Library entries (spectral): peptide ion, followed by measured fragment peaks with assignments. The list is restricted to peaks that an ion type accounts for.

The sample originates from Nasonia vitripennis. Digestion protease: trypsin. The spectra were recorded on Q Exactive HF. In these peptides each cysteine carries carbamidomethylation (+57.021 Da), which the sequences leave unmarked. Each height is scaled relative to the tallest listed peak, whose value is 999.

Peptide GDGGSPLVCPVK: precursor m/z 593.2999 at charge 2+
```text
84.081 Th, 395 "imm. K-NH3"
86.097 Th, 735 "imm. L/I"
88.039 Th, 55 "imm. D"
129.102 Th, 999 "y1-H2O"
130.086 Th, 183 "y1-NH3"
145.060 Th, 74 "a2"
147.112 Th, 336 "y1"
173.055 Th, 97 "b2"
202.081 Th, 65 "a3"
230.077 Th, 69 "b3"
269.087 Th, 64 "b4-H2O"
343.233 Th, 196 "y3"
356.119 Th, 150 "b5-H2O"
374.130 Th, 95 "b5"
406.737 Th, 301 "y7²⁺"
441.245 Th, 54 "y8-H2O²⁺"
470.242 Th, 68 "internal PLVC"
503.262 Th, 206 "y4"
602.332 Th, 146 "y5"
715.416 Th, 79 "y6"
812.468 Th, 605 "y7"
```
Match confidence: 0.99

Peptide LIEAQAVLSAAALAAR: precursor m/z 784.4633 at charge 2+
```text
143.118 Th, 245 "internal AV-CO"
171.113 Th, 217 "internal AV"
175.119 Th, 254 "y1"
199.180 Th, 719 "a2"
200.103 Th, 141 "internal AQ"
201.123 Th, 226 "internal LS"
215.139 Th, 82 "internal IE-CO"
227.175 Th, 526 "b2"
243.132 Th, 114 "internal IE"
271.139 Th, 90 "internal AQA"
311.134 Th, 151 "internal EAQ-H2O"
314.168 Th, 118 "internal IEA"
317.193 Th, 78 "y3"
329.144 Th, 126 "internal EAQ"
356.218 Th, 261 "b3"
371.228 Th, 78 "internal AVLS"
400.181 Th, 90 "internal EAQA"
427.257 Th, 119 "b4"
430.275 Th, 87 "y4"
442.229 Th, 98 "internal IEAQ"
501.310 Th, 122 "y5"
572.353 Th, 175 "y6"
626.351 Th, 164 "b6"
643.389 Th, 261 "y7"
730.421 Th, 746 "y8"
843.505 Th, 999 "y9"
942.571 Th, 702 "y10"
1013.618 Th, 721 "y11"
1141.669 Th, 394 "y12"
1212.707 Th, 247 "y13"
1341.746 Th, 226 "y14"
```
Match confidence: 0.99

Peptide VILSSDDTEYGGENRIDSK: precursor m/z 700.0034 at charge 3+
```text
147.112 Th, 55 "y1"
173.128 Th, 51 "internal LS-CO"
185.164 Th, 999 "a2"
199.180 Th, 54 "internal IL-CO"
201.123 Th, 52 "internal LS"
203.067 Th, 14 "internal SD"
213.159 Th, 571 "b2"
216.134 Th, 45 "y2-H2O"
227.174 Th, 29 "internal IL"
234.144 Th, 399 "y2"
318.092 Th, 19 "internal SDD"
326.242 Th, 51 "b3"
349.171 Th, 58 "y3"
403.182 Th, 16 "internal LSSD"
405.122 Th, 41 "internal SSDD"
462.250 Th, 15 "y4"
569.775 Th, 31 "y10²⁺"
634.292 Th, 17 "y11²⁺"
684.820 Th, 96 "y12²⁺"
732.394 Th, 57 "y6"
733.821 Th, 14 "y13-NH3²⁺"
742.335 Th, 118 "y13²⁺"
799.850 Th, 80 "y14²⁺"
834.350 Th, 29 "y15-H2O²⁺"
834.848 Th, 37 "y15-NH3²⁺"
843.364 Th, 236 "y15²⁺"
877.881 Th, 53 "y16-H2O²⁺"
886.878 Th, 465 "y16²⁺"
918.452 Th, 55 "y8"
934.417 Th, 73 "y17-H2O²⁺"
934.915 Th, 129 "y17-NH3²⁺"
943.423 Th, 672 "y17²⁺"
975.480 Th, 226 "y9"
999.967 Th, 37 "y18²⁺"
1121.524 Th, 14 "y10-NH3"
1138.544 Th, 225 "y10"
1250.545 Th, 32 "y11-NH3"
1267.585 Th, 82 "y11"
1368.627 Th, 65 "y12"
1483.643 Th, 15 "y13"
```
Match confidence: 0.99

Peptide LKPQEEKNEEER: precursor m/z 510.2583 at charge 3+
```text
175.119 Th, 63 "y1"
198.124 Th, 39 "internal PQ-CO"
225.160 Th, 36 "b2-NH3"
226.119 Th, 152 "internal PQ"
242.187 Th, 100 "b2"
304.162 Th, 85 "y2"
355.161 Th, 65 "internal PQE"
429.865 Th, 55 "y10³⁺"
433.205 Th, 34 "y3"
484.205 Th, 40 "internal PQEE"
522.733 Th, 25 "y8-H2O²⁺"
562.245 Th, 47 "y4"
586.768 Th, 53 "y9-H2O²⁺"
587.254 Th, 115 "y9-NH3²⁺"
595.768 Th, 44 "y9²⁺"
612.302 Th, 15 "internal PQEEK"
635.291 Th, 43 "y10-H2O²⁺"
635.781 Th, 72 "y10-NH3²⁺"
644.294 Th, 999 "y10²⁺"
676.293 Th, 115 "y5"
708.342 Th, 37 "y11²⁺"
804.384 Th, 62 "y6"
933.425 Th, 85 "y7"
1062.470 Th, 201 "y8"
```
Match confidence: 0.99

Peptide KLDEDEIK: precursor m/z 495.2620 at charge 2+
```text
84.045 Th, 76 "imm. E-H2O"
84.081 Th, 670 "imm. K-NH3"
86.097 Th, 453 "imm. L/I"
88.040 Th, 47 "imm. D"
101.108 Th, 68 "a1"
102.055 Th, 70 "imm. E"
129.102 Th, 999 "y1-H2O"
130.086 Th, 203 "y1-NH3"
147.113 Th, 400 "y1"
242.186 Th, 24 "b2"
260.196 Th, 221 "y2"
486.748 Th, 157 "p-NH3²⁺"
487.242 Th, 167 "y4-NH3"
489.145 Th, 45 "internal DEDE"
504.263 Th, 24 "y4"
601.274 Th, 50 "b5"
633.306 Th, 47 "y5"
730.321 Th, 69 "b6"
748.333 Th, 202 "y6"
861.418 Th, 163 "y7"
```
Match confidence: 0.99